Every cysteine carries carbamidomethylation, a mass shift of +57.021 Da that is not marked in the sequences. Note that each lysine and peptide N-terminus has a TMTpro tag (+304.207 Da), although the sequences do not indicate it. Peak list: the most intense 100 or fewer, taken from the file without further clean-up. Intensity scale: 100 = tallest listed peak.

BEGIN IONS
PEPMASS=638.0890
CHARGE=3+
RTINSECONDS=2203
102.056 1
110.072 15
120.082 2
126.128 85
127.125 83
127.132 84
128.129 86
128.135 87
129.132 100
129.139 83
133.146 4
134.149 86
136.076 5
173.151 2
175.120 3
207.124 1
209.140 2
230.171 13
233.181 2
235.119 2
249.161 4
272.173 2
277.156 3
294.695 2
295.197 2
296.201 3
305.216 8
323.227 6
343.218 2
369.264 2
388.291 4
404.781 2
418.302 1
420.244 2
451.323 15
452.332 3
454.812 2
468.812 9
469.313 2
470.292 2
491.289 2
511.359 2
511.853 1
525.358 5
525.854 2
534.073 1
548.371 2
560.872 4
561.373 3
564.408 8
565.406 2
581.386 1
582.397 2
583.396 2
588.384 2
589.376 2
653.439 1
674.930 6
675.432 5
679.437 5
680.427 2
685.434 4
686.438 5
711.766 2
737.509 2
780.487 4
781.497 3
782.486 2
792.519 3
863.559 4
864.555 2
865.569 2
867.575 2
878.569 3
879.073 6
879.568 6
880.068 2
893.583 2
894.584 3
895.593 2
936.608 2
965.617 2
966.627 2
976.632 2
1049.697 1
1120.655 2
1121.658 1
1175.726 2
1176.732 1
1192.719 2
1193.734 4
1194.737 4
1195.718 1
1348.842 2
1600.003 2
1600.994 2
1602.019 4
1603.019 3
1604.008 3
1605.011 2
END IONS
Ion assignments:
m/z 451.323: y1 +K
m/z 564.408: y2 +I
m/z 679.437: y3 +D
m/z 792.519: y4 +L
m/z 863.559: y5 +A
m/z 976.632: y6 +I
m/z 1175.726: y8 +AQ
m/z 737.509: b1 +K
m/z 369.264: b1++
m/z 404.781: b2++ +A
m/z 936.608: b3 +Q
m/z 468.812: b3++
m/z 1049.697: b4 +I
m/z 525.358: b4++
m/z 560.872: b5++ +A
m/z 1348.842: b7 +LD
m/z 674.930: b7++
m/z 305.216: intact tag
m/z 126.128: reporter
m/z 127.125: reporter
m/z 127.132: reporter
m/z 128.129: reporter
m/z 128.135: reporter
m/z 129.132: reporter
m/z 129.139: reporter
m/z 133.146: reporter
m/z 134.149: reporter
m/z 469.313: b3++ isotope
m/z 561.373: b5++ isotope
m/z 565.406: y2 isotope
m/z 675.432: b7++ isotope
m/z 1176.732: y8 isotope
Proposed peptide: KAQIALDIK
How sure: 0.99
Mods: only the fixed ones
Molecular formula: C69[13C]21H157N15[15N]6O22
Monoisotopic mass: 1911.2339 Da
Mass error: +5.9 ppm
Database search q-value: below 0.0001
Protein's organism: Mus musculus
Residues the ladder does not order: none

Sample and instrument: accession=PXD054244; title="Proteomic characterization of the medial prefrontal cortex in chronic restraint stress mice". Taxonomy: Mus musculus. Sample conditions: material: medial prefrontal cortex. The enzyme used for digestion was trypsin. MS instrument: Orbitrap Fusion Lumos.